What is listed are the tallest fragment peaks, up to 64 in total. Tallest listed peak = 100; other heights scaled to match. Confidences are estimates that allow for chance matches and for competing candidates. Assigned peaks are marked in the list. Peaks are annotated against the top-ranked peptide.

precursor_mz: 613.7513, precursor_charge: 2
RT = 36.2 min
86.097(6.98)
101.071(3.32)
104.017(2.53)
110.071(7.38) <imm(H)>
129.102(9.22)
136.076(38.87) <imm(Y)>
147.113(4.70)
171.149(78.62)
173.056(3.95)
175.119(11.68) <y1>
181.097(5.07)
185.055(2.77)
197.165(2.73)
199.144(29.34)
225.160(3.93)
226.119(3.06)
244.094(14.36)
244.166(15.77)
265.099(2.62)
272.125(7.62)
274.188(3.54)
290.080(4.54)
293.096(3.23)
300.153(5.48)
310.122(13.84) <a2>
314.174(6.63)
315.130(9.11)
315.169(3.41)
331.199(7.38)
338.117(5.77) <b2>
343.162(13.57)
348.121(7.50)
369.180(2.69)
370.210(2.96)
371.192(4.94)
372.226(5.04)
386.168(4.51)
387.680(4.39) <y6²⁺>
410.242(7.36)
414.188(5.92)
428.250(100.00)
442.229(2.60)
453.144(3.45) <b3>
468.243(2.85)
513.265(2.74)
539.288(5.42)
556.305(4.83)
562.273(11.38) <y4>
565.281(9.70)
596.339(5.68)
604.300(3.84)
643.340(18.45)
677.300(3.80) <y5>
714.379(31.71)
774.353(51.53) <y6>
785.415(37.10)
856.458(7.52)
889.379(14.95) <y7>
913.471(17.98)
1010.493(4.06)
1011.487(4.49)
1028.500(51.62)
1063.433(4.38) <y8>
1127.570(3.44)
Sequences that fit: {"YC(pam)DPDSYHR": "90%"}
PTMs: propionamide on C2 | Intensity explained: 22% | Backbone bonds with an ion: 6 of 8 | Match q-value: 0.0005 | Neutral mass: 1225.488 Da

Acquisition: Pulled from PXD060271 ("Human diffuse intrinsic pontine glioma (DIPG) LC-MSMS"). Sample source (organism): Homo sapiens. Whole cell lysates pulled down with anti-Flag affinity gel; eluates run on SDS-PAGE, Coomassie-stained, all bands excised and in-gel digested; LC-MS/MS on Q Exactive HF; proteins searched against human UniProt at 1% FDR. Conditions of this sample: material: cells; extract: anti-Flag immunoprecipitation. The protein sample was treated with trypsin for digestion. MS instrument: Q Exactive HF | fragmentation: HCD.